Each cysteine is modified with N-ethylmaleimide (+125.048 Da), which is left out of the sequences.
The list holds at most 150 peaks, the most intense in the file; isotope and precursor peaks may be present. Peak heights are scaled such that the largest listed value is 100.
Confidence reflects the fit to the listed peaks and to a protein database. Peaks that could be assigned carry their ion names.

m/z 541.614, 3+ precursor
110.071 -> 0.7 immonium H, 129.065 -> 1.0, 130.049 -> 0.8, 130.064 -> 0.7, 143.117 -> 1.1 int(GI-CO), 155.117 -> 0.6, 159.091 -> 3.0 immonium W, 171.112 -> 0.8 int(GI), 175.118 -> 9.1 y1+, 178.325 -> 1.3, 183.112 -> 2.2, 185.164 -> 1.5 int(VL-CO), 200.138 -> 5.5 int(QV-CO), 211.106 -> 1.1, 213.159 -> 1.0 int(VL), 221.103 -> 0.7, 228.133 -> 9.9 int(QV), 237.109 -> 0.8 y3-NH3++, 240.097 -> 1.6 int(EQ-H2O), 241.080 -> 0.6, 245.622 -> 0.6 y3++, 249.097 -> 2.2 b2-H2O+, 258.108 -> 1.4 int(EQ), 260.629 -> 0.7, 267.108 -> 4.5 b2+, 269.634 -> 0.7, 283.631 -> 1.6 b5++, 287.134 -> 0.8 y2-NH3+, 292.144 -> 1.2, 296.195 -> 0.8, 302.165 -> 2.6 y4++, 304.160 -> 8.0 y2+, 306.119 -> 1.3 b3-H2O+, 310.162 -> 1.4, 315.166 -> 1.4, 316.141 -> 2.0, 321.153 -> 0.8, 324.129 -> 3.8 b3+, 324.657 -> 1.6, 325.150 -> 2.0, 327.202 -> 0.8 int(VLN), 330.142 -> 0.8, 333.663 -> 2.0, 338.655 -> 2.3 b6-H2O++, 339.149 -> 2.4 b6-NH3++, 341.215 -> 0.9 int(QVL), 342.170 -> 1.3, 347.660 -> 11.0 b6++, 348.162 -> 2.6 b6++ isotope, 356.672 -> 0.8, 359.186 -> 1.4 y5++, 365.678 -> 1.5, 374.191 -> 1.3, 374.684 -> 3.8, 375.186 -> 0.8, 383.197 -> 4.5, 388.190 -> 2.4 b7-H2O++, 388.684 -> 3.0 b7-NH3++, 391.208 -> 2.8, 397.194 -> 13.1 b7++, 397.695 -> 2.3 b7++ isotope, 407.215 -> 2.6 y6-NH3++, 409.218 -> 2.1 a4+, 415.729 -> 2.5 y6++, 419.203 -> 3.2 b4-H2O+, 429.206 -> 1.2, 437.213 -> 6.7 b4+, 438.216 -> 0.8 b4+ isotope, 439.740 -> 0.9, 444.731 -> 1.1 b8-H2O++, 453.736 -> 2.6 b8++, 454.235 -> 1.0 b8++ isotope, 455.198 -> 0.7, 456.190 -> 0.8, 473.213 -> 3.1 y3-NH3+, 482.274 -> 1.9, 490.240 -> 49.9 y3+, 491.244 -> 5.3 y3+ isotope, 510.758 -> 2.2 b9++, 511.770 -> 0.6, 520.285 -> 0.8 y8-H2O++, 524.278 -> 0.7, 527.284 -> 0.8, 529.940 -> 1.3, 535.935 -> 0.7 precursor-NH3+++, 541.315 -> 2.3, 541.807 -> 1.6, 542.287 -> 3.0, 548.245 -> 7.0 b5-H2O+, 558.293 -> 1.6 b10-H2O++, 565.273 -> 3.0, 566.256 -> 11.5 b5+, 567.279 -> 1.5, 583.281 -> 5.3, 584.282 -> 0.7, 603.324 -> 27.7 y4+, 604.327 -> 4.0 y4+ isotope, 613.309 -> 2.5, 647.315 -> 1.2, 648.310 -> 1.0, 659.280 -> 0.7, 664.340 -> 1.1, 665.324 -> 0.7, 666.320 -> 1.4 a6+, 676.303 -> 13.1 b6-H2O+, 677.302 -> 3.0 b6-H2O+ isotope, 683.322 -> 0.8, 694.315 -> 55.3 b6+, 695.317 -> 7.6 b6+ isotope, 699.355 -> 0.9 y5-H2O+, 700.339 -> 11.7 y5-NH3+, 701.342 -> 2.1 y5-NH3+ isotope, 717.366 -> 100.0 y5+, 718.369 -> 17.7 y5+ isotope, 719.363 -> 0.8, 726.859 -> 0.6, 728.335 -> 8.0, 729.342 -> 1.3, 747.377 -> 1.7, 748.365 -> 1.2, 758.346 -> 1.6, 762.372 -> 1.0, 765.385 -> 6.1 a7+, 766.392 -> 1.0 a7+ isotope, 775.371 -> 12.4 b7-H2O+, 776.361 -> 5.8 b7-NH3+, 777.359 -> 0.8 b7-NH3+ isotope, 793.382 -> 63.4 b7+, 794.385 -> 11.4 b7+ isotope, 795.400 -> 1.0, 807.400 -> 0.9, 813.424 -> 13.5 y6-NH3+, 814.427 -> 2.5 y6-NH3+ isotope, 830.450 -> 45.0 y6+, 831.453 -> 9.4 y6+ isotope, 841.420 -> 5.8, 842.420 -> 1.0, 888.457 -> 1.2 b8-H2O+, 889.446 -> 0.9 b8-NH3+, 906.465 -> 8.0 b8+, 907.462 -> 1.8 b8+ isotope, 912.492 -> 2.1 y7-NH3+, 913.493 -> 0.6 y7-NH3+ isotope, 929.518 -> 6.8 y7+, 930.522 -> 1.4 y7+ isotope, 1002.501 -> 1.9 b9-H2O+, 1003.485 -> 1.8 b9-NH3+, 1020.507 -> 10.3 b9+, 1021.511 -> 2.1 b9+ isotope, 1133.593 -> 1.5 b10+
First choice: EHGIEQVLNIWER (very strong)
Chemical formula: C72H111N21O22 | Matched intensity: 87% | Bond coverage: 11 of 12 | Protein match: Glutamate--cysteine ligase (FGENESH: predicted gene_2.91, A0A0K3CD10) | Position in protein: 24-36 | Species: Rhodotorula toruloides | Precursor neutral mass: 1621.820 Da | Order taken from the database: E1-H2

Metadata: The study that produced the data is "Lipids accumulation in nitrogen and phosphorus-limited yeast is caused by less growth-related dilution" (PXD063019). Species in the dataset: Yarrowia lipolytica and Rhodotorula toruloides. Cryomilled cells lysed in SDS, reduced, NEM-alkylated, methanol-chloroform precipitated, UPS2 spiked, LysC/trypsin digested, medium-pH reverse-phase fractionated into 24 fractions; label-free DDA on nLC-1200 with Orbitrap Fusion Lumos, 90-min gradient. Protein cleavage by trypsin. Frag. method: HCD.